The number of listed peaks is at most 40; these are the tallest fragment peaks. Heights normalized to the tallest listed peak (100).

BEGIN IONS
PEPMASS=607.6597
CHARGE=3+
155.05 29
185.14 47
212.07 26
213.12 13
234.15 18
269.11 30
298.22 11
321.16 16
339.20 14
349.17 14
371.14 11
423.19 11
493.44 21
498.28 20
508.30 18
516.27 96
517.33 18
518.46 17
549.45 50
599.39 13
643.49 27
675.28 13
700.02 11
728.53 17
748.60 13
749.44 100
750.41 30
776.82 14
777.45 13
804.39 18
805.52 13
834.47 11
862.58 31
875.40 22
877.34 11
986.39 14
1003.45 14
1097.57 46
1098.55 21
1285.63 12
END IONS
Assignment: PGGGPGLSTPGGHPK[Label:13C(6)15N(2)]PPHR[Label:13C(6)15N(4)]
ID confidence: very high
Precursor mass error: +0.7 ppm
Explained intensity: 66%
Cleavages seen: 11 of 18
Protein's organism: Homo sapiens
What each peak is:
y1	185.14
y4	516.27
y6	749.44
y10	1097.57
y10++	549.45
y12	1285.63
y12++	643.49
y13++	700.02
y14++	728.53
y15++	776.82
y18++	862.58
b2	155.05
b3	212.07
b4	269.11
b6	423.19
y4-H2O	498.28
a7	508.30
y4 isotope	517.33
y10 isotope	1098.55

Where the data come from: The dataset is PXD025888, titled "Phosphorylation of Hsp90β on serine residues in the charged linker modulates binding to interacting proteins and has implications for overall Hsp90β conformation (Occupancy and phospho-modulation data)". Material from Homo sapiens was analysed. Acquisition instrument: Orbitrap Fusion. Fragment masses are of low resolution, good to about 0.5 m/z.